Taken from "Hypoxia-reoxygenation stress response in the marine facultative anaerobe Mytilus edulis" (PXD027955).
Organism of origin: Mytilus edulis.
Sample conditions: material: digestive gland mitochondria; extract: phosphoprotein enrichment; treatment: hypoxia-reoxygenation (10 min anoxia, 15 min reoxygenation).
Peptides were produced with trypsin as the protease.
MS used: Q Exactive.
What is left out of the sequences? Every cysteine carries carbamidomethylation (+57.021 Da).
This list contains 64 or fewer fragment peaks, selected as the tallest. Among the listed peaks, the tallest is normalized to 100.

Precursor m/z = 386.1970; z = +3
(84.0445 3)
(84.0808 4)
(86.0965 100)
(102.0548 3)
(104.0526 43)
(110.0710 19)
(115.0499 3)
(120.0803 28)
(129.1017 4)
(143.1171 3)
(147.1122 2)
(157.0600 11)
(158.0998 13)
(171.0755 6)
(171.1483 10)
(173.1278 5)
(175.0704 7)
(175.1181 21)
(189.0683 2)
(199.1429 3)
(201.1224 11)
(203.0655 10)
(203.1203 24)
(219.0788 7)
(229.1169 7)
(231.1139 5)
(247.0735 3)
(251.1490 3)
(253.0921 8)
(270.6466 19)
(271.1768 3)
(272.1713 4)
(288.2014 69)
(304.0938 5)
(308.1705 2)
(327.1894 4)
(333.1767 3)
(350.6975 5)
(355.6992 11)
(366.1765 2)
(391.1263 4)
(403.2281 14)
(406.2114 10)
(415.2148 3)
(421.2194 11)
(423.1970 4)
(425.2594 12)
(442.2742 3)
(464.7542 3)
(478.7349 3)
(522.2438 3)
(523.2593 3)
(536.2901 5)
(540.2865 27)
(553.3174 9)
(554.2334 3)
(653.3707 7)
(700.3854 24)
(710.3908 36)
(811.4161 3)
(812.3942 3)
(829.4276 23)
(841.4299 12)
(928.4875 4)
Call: ISDMGLHDLR
Est. probability: 0.99
Close rivals: -
Modified residues: none | Theoretical neutral mass: 1155.5706 Da | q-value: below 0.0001 | Measured neutral mass: 1155.569 Da | Order taken from the database: none
Peak labels: 86.0965 is immonium L/I; 104.0526 is immonium M; 110.0710 is immonium H; 173.1278 is a2; 175.0704 is internal-SD-CO; 175.1181 is y1; 189.0683 is internal-MG; 201.1224 is b2; 203.0655 is internal-SD; 219.0788 is internal-DM-CO; 229.1169 is internal-DL; 247.0735 is internal-DM; 251.1490 is internal-LH; 253.0921 is internal-HD; 270.6466 is y4^2+; 271.1768 is y2-NH3; 288.2014 is y2; 304.0938 is internal-DMG; 308.1705 is internal-GLH; 327.1894 is y5^2+; 355.6992 is y6^2+; 366.1765 is internal-LHD; 391.1263 is internal-SDMG; 403.2281 is y3; 421.2194 is y7^2+; 423.1970 is internal-GLHD; 478.7349 is y8^2+; 522.2438 is y9^2+; 523.2593 is y4-NH3; 540.2865 is y4; 653.3707 is y5; 710.3908 is y6; 841.4299 is y7
Probably co-isolated: MVVEFQHLR (3+), giving 231.1139 is b2; 425.2594 is y3; 553.3174 is y4; 700.3854 is y5; 829.4276 is y6